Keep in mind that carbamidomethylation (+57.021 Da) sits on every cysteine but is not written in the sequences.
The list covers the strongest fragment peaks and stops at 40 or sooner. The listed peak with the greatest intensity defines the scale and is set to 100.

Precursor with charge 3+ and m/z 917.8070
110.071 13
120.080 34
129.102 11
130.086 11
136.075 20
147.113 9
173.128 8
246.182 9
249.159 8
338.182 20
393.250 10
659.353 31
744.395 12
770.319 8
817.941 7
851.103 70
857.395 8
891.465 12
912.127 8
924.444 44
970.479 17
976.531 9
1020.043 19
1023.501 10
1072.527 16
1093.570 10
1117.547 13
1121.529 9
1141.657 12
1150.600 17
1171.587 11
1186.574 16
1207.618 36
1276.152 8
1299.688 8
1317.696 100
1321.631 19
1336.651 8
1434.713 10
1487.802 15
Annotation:
  147.113 y1
  246.182 y2
  393.250 y3
  1317.696 y11
  659.353 y11 2+
  1487.802 y13
  744.395 y13 2+
  817.941 y14 2+
  891.465 y15 2+
  976.531 y17 2+
  1020.043 y18 2+
  1093.570 y19 2+
  1150.600 y20 2+
  1207.618 y21 2+
  1276.152 y22 2+
  851.103 y22 3+
  338.182 b3
  857.395 b8
  970.479 b9
  1117.547 b10
  1321.631 b12
  1434.713 b13
  129.102 y1-H2O
  130.086 y1-NH3
  1299.688 y11-H2O
  1171.587 b21-NH3 2+
  173.128 a2
  912.127 p-NH3 3+
  110.071 imm. H
  120.080 imm. F
Interpretation: TVHNNFSGLFFGIPFTRPNPDFVK
P(correct): 0.99
PTMs: none
Protein match: Rhodanese-like domain-containing protein 9 (KIW84_032379, A0A9D5AYL7)
Residues: 104-127
Organism: Pisum sativum
Observed mass: 2750.399 Da

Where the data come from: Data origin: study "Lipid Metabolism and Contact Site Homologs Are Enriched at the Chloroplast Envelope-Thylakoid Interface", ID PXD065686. Taxonomy: Lathyrus oleraceus. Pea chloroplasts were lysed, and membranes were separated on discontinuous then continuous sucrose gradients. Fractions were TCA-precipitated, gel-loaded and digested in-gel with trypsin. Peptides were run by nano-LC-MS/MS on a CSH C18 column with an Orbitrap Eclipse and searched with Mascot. The proteins had been digested by trypsin. Acquisition was done on Orbitrap Eclipse.